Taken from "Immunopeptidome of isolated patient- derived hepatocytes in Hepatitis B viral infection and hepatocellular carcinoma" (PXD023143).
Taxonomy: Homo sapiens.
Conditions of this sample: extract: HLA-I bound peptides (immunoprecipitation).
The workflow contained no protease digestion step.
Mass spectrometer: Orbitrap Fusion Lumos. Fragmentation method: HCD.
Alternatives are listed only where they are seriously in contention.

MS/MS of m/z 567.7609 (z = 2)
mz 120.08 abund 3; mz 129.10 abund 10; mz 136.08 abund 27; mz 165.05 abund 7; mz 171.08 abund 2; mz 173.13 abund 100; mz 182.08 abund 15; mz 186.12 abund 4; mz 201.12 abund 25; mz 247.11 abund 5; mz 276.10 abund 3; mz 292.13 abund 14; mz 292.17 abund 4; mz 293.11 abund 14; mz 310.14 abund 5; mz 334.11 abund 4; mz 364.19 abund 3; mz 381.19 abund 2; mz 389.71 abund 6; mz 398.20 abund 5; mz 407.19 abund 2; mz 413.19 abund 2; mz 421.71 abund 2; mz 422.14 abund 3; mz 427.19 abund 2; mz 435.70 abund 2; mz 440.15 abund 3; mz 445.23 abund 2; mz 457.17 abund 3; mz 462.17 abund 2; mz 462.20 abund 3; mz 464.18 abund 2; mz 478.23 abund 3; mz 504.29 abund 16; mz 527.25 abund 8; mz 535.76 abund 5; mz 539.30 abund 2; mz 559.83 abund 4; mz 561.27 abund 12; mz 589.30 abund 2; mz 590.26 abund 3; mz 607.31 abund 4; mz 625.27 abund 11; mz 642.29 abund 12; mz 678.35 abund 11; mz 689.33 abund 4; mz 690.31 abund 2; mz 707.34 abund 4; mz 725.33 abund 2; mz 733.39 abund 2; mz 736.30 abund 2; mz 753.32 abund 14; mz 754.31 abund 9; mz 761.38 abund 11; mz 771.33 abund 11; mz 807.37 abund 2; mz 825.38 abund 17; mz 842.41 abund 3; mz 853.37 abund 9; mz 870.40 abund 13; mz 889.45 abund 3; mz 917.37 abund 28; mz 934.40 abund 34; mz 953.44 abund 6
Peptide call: SLYKDAM[Oxidation]QY
Estimated confidence: 0.99
PTMs: oxidation on M7; Elemental formula: C50H75N11O17S; Theoretical neutral mass: 1133.5063 Da; Error: +0.8 ppm; Share of listed intensity explained: 73%; Cleavages seen: 6 of 8; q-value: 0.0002; Protein: Clathrin heavy chain 1 (CLTC, Q00610); Residues: 1532-1540; Protein's organism: Homo sapiens; Precursor neutral mass: 1133.507 Da
Peak assignments: 182.08 -> y1, 310.14 -> y2, 457.17 -> y3, 771.33 -> y6, 934.40 -> y7, 201.12 -> b2, 364.19 -> b3, 607.31 -> b5, 678.35 -> b6, 825.38 -> b7, 413.19 -> b7(2+), 953.44 -> b8, 292.13 -> y2-18, 293.11 -> y2-17, 440.15 -> y3-17, 707.34 -> y6-64, 753.32 -> y6-18, 754.31 -> y6-17, 870.40 -> y7-64, 917.37 -> y7-17, 589.30 -> b5-18, 761.38 -> b7-64, 807.37 -> b7-18, 889.45 -> b8-64, 173.13 -> a2, 535.76 -> precursor-64(2+), 276.10 -> internal-M[Oxidation]Q, 292.17 -> internal-YK, 334.11 -> internal-DAM[Oxidation], 407.19 -> internal-YKD, 462.17 -> internal-DAM[Oxidation]Q, 462.20 -> internal-KDAM[Oxidation], 478.23 -> internal-YKDA, 136.08 -> imm Y